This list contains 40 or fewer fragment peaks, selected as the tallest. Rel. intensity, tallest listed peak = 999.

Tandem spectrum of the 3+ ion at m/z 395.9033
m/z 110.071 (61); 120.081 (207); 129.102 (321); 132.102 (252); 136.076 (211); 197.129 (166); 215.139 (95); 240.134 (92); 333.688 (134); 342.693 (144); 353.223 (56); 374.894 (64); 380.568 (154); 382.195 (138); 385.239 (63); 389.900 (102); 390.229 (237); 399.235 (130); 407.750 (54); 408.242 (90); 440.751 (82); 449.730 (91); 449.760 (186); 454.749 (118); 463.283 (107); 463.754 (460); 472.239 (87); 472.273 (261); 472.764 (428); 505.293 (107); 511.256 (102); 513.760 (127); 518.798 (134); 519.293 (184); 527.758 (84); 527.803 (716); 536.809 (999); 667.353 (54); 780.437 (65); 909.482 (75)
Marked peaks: 132.102 (y1) | 215.139 (a2) | 333.688 (b5-H2O++) | 342.693 (b5++) | 389.900 (precursor-H2O+++) | 390.229 (precursor-NH3+++) | 399.235 (b3) | 454.749 (b7-H2O++) | 463.283 (y7-H2O++) | 463.754 (b7++) | 511.256 (b4-NH3) | 518.798 (b8-H2O++) | 519.293 (b8-NH3++) | 527.803 (b8++) | 667.353 (b5-NH3) | 780.437 (b6-NH3) | 909.482 (b7-NH3)
Hits:
  ELRERIEKL	almost certain
Mods: none
Calculated mass: 1184.6877 Da
Precursor error: +0.3 ppm
Intensity explained: 43%
Backbone bonds with an ion: 4 of 8
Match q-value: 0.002
Taxon: Homo sapiens
Observed mass: 1184.688 Da
Order not shown by the fragments: E1-R3, E4-R5, I6-E7

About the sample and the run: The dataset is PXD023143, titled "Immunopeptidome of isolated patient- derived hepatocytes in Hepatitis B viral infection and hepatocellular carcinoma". Sample: Homo sapiens. Conditions of this sample: extract: HLA-I bound peptides (immunoprecipitation). Which protease was used? None; the peptides were measured undigested. Instrument: Orbitrap Fusion Lumos; fragmentation: HCD.